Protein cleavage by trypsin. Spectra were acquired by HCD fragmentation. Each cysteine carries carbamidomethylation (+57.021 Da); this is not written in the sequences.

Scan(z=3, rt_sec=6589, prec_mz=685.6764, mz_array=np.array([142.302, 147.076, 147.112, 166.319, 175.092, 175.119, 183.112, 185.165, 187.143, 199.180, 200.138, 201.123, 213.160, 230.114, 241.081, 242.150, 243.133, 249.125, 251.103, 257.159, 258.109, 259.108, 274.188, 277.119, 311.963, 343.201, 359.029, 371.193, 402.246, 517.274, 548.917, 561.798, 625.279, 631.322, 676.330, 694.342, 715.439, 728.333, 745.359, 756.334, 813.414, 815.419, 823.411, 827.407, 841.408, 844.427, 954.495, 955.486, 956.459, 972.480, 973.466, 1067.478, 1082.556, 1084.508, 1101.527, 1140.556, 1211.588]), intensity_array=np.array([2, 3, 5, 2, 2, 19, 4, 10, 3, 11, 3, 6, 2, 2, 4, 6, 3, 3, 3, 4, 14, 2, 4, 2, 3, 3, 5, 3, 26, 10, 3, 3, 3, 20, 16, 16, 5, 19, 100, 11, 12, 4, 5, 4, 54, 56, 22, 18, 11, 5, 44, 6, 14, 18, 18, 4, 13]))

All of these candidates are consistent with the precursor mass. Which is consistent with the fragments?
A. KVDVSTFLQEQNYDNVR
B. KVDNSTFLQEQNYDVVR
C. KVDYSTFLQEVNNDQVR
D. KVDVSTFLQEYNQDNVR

C

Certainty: 0.99
Explained peaks: 175.119 [y1] | 274.188 [y2] | 402.246 [y3] | 517.274 [y4] | 631.322 [y5] | 745.359 [y6] | 844.427 [y7] | 973.466 [y8] | 1101.527 [y9] | 343.201 [b3] | 694.342 [b6] | 841.408 [b7] | 954.495 [b8] | 1082.556 [b9] | 1211.588 [b10] | 257.159 [y2-NH3] | 728.333 [y6-NH3] | 1084.508 [y9-NH3] | 676.330 [b6-H2O] | 813.414 [a7] | 230.114 [internal QE-CO] | 242.150 [internal LQ] | 249.125 [internal TF] | 251.103 [internal YS] | 258.109 [internal QE] | 371.193 [internal LQE]